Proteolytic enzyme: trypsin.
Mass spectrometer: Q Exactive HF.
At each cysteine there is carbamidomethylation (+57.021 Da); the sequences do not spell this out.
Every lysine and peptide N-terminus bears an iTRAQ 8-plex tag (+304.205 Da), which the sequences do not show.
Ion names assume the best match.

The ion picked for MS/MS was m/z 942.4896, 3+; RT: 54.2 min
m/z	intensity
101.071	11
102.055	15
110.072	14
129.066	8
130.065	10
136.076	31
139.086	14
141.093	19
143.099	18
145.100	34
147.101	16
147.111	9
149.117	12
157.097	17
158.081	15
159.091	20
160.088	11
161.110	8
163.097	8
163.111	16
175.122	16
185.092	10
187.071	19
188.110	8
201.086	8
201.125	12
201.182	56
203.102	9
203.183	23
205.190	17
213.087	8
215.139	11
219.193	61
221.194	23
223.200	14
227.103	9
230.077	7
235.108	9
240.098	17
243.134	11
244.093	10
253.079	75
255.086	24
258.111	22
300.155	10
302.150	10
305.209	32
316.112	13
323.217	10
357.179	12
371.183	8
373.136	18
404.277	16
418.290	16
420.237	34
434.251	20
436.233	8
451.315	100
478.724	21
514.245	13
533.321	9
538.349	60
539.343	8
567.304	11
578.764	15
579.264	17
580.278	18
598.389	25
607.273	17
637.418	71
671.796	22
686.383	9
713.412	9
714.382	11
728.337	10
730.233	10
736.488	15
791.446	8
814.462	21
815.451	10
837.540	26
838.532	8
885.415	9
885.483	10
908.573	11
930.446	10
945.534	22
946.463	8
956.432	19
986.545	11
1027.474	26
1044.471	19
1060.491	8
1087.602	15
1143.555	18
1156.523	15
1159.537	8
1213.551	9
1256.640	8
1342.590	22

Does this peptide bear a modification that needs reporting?
No modifications to list.

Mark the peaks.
{"y1": 451.32, "y2": 598.39, "y3": 713.41, "y4": 814.46, "y5": 885.48, "y6": 986.55, "y7": 1087.60, "b1": 434.25, "b4": 885.42, "b5": 956.43, "b6": 1027.47, "b7": 1156.52, "b8": 1213.55, "b9": 1342.59, "immonium Q": 101.07, "immonium E": 102.06, "immonium Y": 136.08}

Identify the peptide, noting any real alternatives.
EYCQAAEGELVAITTATDFK 0.99